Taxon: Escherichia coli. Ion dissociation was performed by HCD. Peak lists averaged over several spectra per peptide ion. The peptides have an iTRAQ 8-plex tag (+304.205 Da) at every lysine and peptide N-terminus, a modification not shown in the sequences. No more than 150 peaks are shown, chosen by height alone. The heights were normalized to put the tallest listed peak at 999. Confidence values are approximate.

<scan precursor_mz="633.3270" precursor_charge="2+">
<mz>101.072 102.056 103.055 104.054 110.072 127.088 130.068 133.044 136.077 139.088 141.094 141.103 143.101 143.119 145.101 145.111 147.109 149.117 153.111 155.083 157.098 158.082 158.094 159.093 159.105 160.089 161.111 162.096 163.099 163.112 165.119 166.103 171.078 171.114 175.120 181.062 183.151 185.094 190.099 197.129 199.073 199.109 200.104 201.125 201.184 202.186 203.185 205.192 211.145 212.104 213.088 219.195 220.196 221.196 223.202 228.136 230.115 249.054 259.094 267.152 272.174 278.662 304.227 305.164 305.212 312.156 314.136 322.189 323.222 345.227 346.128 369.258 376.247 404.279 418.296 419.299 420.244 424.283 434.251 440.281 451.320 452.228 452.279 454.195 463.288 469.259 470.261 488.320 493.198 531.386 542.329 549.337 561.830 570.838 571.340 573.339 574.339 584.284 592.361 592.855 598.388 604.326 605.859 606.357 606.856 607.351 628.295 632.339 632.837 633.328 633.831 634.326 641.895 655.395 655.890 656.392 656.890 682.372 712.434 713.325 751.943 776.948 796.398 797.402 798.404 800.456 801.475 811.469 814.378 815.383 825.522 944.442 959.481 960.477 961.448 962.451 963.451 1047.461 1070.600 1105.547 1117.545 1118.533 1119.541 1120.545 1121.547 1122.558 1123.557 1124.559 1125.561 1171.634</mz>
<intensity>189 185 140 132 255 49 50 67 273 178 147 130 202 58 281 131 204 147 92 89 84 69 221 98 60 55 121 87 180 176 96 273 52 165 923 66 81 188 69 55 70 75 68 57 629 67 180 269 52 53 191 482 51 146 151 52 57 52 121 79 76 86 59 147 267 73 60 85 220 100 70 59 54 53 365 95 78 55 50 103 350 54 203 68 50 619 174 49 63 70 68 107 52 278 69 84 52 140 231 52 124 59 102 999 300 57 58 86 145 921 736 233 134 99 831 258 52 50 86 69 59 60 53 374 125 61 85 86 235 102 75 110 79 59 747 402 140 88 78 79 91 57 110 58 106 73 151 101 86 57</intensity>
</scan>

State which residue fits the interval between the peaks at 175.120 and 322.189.
The gap comes to 147.069. The residue that fits is phenylalanine (F), residue mass 147.068.

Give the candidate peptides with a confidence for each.
FTEDFFR (very strong)

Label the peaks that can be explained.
{"102.056": "E immonium", "158.094": "y1-NH3", "175.120": "y1", "305.164": "y2-NH3", "305.212": "intact tag", "322.189": "y2", "424.283": "a1", "452.228": "y3-NH3", "452.279": "b1", "469.259": "y3", "470.261": "y3 isotope", "584.284": "y4", "633.328": "parent++", "633.831": "parent++ isotope", "634.326": "parent++ 2nd isotope", "682.372": "b3", "713.325": "y5", "797.402": "b4", "798.404": "b4 isotope", "814.378": "y6", "815.383": "y6 isotope"}